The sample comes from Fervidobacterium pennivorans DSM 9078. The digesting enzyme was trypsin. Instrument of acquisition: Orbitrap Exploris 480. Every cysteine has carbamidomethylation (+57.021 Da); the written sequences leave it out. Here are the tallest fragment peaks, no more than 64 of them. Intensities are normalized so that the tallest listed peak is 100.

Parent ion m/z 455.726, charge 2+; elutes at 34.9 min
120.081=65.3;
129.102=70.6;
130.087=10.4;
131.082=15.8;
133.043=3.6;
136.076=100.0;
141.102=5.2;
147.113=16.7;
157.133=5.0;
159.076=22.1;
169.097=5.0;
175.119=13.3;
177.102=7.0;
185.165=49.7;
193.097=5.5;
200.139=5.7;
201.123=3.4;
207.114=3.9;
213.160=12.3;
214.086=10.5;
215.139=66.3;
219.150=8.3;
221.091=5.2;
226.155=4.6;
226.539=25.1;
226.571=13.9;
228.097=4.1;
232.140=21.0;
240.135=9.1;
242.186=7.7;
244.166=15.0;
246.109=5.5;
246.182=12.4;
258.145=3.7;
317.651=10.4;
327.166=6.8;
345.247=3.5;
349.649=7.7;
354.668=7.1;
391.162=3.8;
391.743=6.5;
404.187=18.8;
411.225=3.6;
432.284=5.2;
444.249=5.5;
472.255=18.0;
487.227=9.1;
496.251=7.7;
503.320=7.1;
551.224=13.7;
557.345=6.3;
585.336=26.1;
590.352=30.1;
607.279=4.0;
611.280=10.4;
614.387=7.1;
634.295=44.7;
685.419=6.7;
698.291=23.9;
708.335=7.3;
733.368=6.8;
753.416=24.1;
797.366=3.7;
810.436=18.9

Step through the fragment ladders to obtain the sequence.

With m/z 455.726 and charge 2+, the precursor has a neutral mass of 909.437 Da.

y ladder as read from the C-terminus, with water plus a proton (19.018) as the base:
y1 175.119: +156.101 = R
y2 232.140: +57.021 = G
y4 404.187: +172.047 = possibly D + G
y5 551.224: +147.037 = M(+15.99)
y6 698.291: +147.067 = F
y7 797.366: +99.075 = V
Last y ion to whole peptide (MH+): 113.08 = L/I

Partial sequence: LVFM(+15.99)(172.047 Da)GR. Read L as L or I.

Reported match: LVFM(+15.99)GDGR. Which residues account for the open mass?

GD accounts for the 172.047 gap (calc. 172.048).
Whole peptide: calculated 909.438 Da, measured 909.437.

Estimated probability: 99%
Marked peaks:
ion	m/z
imm F	120.081
y1	175.119
a2	185.165
b2	213.160
y2	232.140
y6-CH4SO²⁺	317.651
y6²⁺	349.649
y4	404.187
y5-CH4SO	487.227
y5	551.224
y6-CH4SO	634.295
y6	698.291
y7	797.366